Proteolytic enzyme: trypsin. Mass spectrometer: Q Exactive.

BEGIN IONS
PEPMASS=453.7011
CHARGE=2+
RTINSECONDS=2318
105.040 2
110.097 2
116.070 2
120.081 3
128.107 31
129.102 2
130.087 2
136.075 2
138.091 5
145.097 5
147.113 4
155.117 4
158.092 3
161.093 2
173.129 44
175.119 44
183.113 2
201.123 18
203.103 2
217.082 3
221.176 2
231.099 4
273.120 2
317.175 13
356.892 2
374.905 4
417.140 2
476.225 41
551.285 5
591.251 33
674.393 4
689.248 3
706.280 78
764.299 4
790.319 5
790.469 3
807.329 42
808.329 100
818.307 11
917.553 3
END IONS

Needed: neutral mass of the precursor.
By the relation M = (m/z − 1.00728) × 2, M is 905.388 Da.

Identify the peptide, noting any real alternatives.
{"VTDDWDR": "almost certain"}

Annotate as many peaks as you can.
- y1-17, 158.09
- a2, 173.13
- y1, 175.12
- b2-18, 183.11
- b2, 201.12
- int TD, 217.08
- y2-17, 273.12
- int DDW, 417.14
- y3, 476.23
- y4, 591.25
- y5-17, 689.25
- y5, 706.28
- y6, 807.33

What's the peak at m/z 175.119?
m/z 175.119: y1, the last residue (R), charge 1+.

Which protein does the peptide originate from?
Dynein axonemal heavy chain 7 (Dhc36C, A0A6H2EJG3), residues 3633 to 3639.